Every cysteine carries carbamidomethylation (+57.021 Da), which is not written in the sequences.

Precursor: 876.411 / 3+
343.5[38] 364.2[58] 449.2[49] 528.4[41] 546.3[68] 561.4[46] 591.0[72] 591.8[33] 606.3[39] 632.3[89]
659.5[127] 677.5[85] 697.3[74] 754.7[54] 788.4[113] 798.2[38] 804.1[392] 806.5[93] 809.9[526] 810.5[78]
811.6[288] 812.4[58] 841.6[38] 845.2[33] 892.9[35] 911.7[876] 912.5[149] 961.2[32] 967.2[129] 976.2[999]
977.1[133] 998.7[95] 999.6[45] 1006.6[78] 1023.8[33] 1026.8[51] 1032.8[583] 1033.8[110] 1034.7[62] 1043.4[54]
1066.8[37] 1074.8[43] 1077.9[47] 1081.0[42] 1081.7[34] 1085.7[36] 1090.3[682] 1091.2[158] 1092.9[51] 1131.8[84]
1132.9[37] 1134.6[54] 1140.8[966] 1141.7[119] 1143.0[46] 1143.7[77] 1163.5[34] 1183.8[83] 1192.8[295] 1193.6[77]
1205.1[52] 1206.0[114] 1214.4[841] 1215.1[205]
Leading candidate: TVCISDAGACGETLSVTSEENSLVK 90%
Modified residues: only the fixed ones
Calculated mass: 2626.2102 Da
Intensity explained: 29%
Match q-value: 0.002
Protein match: Methyl-CpG-binding domain protein 4 (MBD4, O95243)
Measured neutral mass: 2626.211 Da
Residues the ladder does not order: T1-V2, C3-S5, A7-G8, A9-L14, S15-V16, T17-K25
Identified fragments:
561.4 b5
804.1 b8
811.6 b16^2
976.2 y19^2
1006.6 y9
1192.8 y11
1214.4 y23^2

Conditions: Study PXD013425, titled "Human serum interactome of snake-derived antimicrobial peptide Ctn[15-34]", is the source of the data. Sample source (organism): Homo sapiens. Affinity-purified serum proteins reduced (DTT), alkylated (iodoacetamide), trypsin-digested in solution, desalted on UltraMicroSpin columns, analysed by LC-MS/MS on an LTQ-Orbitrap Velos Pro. Digestion of the proteins employed trypsin. Acquisition: CID on LTQ Orbitrap Velos. MS2 resolution: low (0.5 m/z tolerance).